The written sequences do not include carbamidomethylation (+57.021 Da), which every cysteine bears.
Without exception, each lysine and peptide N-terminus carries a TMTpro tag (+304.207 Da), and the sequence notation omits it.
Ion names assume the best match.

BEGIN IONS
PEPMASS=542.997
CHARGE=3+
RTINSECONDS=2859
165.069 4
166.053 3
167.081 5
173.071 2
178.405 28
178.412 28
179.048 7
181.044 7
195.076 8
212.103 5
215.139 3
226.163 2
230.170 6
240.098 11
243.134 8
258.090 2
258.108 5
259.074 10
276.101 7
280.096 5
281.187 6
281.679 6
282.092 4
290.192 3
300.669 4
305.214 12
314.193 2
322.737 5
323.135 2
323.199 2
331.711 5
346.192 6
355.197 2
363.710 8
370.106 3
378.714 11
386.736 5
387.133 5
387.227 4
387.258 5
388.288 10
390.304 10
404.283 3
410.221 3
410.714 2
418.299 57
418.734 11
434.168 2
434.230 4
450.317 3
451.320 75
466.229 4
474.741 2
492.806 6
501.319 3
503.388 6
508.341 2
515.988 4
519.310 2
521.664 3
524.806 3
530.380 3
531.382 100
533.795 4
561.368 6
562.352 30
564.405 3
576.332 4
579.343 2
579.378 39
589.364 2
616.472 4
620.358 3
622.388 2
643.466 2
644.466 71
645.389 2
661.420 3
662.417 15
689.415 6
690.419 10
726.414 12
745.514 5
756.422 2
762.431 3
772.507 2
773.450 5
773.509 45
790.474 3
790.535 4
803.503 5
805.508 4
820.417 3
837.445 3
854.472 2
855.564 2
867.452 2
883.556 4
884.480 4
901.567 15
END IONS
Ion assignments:
451.320,y1
226.163,y1(2+)
579.378,y2
290.192,y2(2+)
726.414,y3
363.710,y3(2+)
854.472,y4
418.299,b1
531.382,b2
644.466,b3
773.509,b4
901.567,b5
561.368,y2-H2O
562.352,y2-NH3
281.679,y2-NH3(2+)
662.417,y3-CH4SO
331.711,y3-CH4SO(2+)
355.197,y3-NH3(2+)
790.474,y4-CH4SO
837.445,y4-NH3
883.556,b5-H2O
390.304,a1
503.388,a2
616.472,a3
745.514,a4
521.664,parent-CH4SO(3+)
215.139,int(LE-CO)
240.098,int(EQ-H2O)
243.134,int(LE)
258.108,int(EQ)
276.101,int(QM(+15.99))
305.214,cleaved tag
First choice: LILEQM(+15.99)QK (very high)
Formula: C60[13C]14H129N13[15N]4O20S; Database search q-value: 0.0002; From protein: Stress-induced-phosphoprotein 1 (STIP1, P31948); Location: 506-513; Species: Homo sapiens

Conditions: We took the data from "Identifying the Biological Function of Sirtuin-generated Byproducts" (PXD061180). Species of origin: Homo sapiens. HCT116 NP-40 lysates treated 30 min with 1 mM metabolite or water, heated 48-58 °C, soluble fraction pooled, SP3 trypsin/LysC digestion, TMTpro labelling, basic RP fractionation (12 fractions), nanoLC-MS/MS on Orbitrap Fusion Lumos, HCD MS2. The sample: strain: HCT116; material: cell lysate; extract: soluble fraction after 48-58 °C heat gradient; multiplexed treatments: water control, O-acetyl-ADP-ribose, ADP-ribose, nicotinamide, NAD, AMP (1 mM each). Enzyme: trypsin. How were the spectra acquired? On Orbitrap Fusion Lumos, using HCD.